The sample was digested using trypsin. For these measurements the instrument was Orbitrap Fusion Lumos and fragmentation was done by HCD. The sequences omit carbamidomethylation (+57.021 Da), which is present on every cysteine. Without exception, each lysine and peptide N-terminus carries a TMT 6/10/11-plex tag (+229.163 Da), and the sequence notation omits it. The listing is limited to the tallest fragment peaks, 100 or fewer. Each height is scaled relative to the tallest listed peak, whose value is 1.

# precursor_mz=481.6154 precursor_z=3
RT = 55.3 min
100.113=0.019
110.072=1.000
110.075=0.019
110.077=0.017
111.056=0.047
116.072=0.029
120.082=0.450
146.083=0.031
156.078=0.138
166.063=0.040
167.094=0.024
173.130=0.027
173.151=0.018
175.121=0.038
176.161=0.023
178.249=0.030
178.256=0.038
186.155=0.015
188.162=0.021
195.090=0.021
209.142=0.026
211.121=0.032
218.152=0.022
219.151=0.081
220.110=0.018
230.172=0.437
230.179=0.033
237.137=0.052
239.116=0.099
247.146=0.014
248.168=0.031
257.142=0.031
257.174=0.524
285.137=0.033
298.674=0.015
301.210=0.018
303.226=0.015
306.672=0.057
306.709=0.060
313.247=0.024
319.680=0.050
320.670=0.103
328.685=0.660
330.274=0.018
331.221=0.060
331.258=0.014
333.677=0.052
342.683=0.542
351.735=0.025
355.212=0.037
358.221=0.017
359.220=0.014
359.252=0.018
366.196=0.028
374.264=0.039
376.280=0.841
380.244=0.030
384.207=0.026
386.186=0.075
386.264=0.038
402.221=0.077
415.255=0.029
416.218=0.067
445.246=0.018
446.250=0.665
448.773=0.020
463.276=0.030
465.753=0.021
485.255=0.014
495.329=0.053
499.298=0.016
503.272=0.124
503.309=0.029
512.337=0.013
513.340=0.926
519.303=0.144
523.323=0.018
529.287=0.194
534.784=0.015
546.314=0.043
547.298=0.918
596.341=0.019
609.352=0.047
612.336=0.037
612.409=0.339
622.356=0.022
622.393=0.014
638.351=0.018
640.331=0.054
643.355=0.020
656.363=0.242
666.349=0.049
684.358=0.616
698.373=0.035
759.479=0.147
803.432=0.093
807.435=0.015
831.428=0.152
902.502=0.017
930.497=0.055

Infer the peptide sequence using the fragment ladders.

Converting the precursor at m/z 481.6154 (3+) to neutral mass gives 1441.824 Da.

For the y series, read from the C-terminus and start from water plus a proton (19.018):
y1 376.280: +357.262 = K(+229.16)
y2 513.340: +137.060 = H
y3 612.409: +99.069 = V
y4 759.479: +147.070 = F
The last y ion falls 683.35 short of MH+, which corresponds to a gap (residues unknown)

b series, read from the N-terminus, starting from a proton (1.007):
b1 331.221: +330.214 = T with the terminal +229.16
b2 446.250: +115.029 = D
b3 547.298: +101.048 = T
b4 684.358: +137.060 = H
b5 831.428: +147.070 = F
b6 930.497: +99.069 = V
MH+ less water exceeds the last b ion by 494.32, corresponding to possibly H + K(+229.16) (order not shown)

Match = TDTHFVHK, mass (calc.) = 1441.808 Da.

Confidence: 99%
Marked peaks:
110.072	imm H
120.082	imm F
209.142	internal-VH-CO
211.121	internal-TH-CO
219.151	internal-FV-CO
230.172	tag ion
237.137	internal-VH
239.116	internal-TH
247.146	internal-FV
257.142	internal-HF-CO
257.174	y2 2+
285.137	internal-HF
303.226	a1
306.709	y3 2+
331.221	b1
333.677	b4-H2O 2+
342.683	b4 2+
359.252	y1-NH3
376.280	y1
380.244	y4 2+
384.207	internal-HFV
386.186	internal-THF
416.218	b5 2+
446.250	b2
448.773	y5 2+
465.753	b6 2+
485.255	internal-THFV
495.329	y2-H2O
499.298	y6 2+
513.340	y2
519.303	a3
529.287	b3-H2O
547.298	b3
612.409	y3
656.363	a4
666.349	b4-H2O
684.358	b4
759.479	y4
803.432	a5
831.428	b5
902.502	a6
930.497	b6